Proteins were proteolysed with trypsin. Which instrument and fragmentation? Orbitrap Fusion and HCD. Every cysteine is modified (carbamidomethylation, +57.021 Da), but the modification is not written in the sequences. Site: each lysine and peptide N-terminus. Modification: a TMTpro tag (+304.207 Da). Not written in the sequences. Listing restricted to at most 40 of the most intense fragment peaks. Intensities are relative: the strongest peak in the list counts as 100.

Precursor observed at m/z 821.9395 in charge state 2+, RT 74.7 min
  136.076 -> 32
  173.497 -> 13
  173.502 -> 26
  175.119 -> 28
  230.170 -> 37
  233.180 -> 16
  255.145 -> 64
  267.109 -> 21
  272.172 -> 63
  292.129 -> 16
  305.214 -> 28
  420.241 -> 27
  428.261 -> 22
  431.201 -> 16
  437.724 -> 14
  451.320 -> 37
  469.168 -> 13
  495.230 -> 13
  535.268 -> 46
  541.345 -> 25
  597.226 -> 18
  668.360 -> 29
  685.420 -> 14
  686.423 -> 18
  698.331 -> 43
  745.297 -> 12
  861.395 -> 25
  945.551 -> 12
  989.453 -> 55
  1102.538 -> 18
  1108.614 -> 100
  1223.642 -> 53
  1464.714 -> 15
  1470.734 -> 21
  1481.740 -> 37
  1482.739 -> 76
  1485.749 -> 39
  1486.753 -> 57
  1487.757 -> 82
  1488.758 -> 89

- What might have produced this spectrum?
  DDYYQILGVPR
Estimated probability: 99%
Other candidates: none

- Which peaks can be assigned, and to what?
  Y immonium (136.076) | y1 (175.119) | y2-NH3 (255.145) | y2 (272.172) | internal-YQ (292.129) | tag ion (305.214) | b1 (420.241) | y4 (428.261) | b2 (535.268) | y5 (541.345) | b3 (698.331) | b4 (861.395) | y8 (945.551) | b5 (989.453) | b6 (1102.538) | y9 (1108.614) | y10 (1223.642)

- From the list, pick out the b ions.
  b1, b2, b3, b4, b5 and b6.

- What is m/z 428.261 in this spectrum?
  Ion y4 is the peak at m/z 428.261: the last 4 residues (GVPR), charge 1+.

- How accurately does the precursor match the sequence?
  The deviation from the calculated m/z of 821.9416 is -2.6 ppm.